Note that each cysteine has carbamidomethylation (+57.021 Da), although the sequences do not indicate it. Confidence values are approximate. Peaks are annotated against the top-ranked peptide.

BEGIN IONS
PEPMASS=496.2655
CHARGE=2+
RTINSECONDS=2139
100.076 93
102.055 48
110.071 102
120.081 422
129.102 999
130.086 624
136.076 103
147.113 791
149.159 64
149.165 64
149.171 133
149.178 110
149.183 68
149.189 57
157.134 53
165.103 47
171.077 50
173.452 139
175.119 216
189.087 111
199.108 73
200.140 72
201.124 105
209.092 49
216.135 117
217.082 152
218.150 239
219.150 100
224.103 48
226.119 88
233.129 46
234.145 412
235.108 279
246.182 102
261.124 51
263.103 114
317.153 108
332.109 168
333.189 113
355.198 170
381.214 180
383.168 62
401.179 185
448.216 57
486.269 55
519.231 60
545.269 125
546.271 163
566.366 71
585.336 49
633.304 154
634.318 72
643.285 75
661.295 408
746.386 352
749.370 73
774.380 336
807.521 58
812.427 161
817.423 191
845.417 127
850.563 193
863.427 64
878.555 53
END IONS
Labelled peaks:
  129.102 y1-H2O
  147.113 y1
  130.086 y1-NH3
  661.295 b5
  746.386 a6
  774.380 b6
  218.150 y2
  817.423 a7
  401.179 b3
  633.304 a5
  217.082 a2
  845.417 b7
  201.124 y2-NH3
  136.076 immonium Y
  643.285 b5-H2O
  200.140 y2-H2O
  383.168 b3-H2O
  102.055 a1
Peptide matches:
* EDRPYLAK (95%)
Mods: none
Monoisotopic mass: 990.5134 Da
Share of listed intensity explained: 49%
Bond coverage: 4 of 7
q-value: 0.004
Protein match: Ethanolamine utilization protein, EutH (eutH, D5RF28)
Protein positions: 134-141
Protein's organism: Fusobacterium nucleatum

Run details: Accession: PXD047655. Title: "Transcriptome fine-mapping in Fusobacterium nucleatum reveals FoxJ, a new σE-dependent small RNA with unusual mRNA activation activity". The sample under study is from Fusobacterium nucleatum subsp. nucleatum ATCC 23726. Sample conditions: strain: ATCC 23726; material: cells; genome: NZ_CP028109.1. The proteins were cleaved with trypsin. Fragmentation was carried out by HCD, with Orbitrap Fusion as the instrument.